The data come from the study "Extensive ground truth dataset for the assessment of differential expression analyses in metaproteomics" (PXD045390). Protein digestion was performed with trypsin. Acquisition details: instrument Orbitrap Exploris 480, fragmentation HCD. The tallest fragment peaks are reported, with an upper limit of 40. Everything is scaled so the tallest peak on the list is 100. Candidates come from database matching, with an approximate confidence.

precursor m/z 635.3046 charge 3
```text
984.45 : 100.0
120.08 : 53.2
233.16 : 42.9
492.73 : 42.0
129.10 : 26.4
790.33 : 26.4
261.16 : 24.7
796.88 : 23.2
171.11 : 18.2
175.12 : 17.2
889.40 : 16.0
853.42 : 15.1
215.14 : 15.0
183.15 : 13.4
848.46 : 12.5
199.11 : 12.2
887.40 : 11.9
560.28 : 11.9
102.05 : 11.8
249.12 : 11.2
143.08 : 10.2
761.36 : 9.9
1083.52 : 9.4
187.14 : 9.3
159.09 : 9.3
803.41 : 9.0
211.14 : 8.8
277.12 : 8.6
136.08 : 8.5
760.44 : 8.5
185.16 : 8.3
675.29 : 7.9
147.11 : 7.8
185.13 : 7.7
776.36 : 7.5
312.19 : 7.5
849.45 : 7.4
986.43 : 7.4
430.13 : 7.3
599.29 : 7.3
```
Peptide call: LFEC[Carbamidomethyl]GTLVPGC[Carbamidomethyl]AWHTR (0.90)
Modified residues: carbamidomethylation on C4 and carbamidomethylation on C11 | Precursor error: +2.7 ppm | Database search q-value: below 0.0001
Fragment ions: 102.05 imm. E; 120.08 imm. F; 159.09 imm. W; 175.12 y1; 187.14 int TL-CO; 215.14 int TL; 233.16 a2; 249.12 int FE-CO; 261.16 b2; 277.12 int FE; 492.73 y8++; 887.40 y7; 984.45 y8; 1083.52 y9